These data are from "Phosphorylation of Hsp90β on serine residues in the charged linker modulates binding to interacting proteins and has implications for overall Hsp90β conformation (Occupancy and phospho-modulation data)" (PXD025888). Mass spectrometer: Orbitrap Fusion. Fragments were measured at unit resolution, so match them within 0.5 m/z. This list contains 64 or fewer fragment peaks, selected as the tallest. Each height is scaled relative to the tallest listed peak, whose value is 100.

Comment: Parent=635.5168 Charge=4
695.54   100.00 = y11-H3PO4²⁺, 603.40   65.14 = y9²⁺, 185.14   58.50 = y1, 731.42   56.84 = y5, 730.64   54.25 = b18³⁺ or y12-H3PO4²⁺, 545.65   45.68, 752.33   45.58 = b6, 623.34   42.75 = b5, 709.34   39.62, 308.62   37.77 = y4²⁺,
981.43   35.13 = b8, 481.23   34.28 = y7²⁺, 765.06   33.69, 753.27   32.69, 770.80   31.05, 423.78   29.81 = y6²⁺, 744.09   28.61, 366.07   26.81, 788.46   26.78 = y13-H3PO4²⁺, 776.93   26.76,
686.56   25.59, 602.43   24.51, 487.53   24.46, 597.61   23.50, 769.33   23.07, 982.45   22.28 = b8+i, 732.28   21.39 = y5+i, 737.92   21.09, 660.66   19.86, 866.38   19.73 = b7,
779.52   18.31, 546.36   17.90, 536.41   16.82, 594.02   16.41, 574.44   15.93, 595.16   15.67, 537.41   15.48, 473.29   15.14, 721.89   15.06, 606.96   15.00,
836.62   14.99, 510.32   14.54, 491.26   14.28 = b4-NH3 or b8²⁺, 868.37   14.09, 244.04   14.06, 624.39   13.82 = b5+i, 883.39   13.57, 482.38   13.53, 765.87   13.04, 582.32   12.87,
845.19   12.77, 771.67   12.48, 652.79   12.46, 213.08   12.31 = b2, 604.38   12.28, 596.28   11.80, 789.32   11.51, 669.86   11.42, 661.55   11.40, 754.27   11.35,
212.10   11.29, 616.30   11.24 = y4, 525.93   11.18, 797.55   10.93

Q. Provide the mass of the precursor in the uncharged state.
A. Mass (neutral) 2538.038 Da, computed as (m/z − 1.00728) × 4.

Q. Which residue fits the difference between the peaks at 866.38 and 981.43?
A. It works out to 115.05, which fits aspartate (D) (residue mass 115.03).

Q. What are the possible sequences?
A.
1. LVR(+10.01)EDENDAS(+79.97)DDEDDDEK(+8.01)R(+10.01)R(+10.01) (confidence 99%)

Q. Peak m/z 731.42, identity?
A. The signal at m/z 731.42 is annotated y5: the last 5 residues (DEKRR), charge 1+.

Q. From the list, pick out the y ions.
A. y1, y4, y5, y6, y7 and y9.

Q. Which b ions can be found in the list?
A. b2, b5, b6, b7 and b8.